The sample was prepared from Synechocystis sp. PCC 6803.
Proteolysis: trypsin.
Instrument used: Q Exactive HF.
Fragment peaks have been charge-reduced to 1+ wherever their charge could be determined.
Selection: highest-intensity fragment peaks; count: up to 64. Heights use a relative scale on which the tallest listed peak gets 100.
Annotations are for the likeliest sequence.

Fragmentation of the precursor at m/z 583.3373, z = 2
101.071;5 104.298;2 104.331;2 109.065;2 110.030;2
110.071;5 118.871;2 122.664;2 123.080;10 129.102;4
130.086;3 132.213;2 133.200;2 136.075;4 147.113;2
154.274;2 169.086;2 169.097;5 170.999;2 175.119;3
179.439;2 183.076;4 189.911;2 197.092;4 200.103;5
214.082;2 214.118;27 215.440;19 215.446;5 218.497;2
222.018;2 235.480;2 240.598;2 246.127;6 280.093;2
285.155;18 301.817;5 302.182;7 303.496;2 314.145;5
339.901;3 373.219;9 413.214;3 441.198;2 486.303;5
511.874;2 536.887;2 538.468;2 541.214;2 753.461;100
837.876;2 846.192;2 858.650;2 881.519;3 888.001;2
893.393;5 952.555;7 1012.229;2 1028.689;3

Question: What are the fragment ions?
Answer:
175.119  y1 +R
373.219  y3 +PT
486.303  y4 +L
753.461  y7 +PAV
881.519  y8 +Q
952.555  y9 +A
214.118  b2 +VN
285.155  b3 +A
413.214  b4 +Q
197.092  b2-17
169.097  internal PA
200.103  internal AQ
314.145  internal NAQ
101.071  imm Q

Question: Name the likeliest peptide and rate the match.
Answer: VNAQPAVLPTR
Estimated confidence: 99%

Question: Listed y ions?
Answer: y1, y3, y4, y7, y8 and y9.

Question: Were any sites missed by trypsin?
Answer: None present.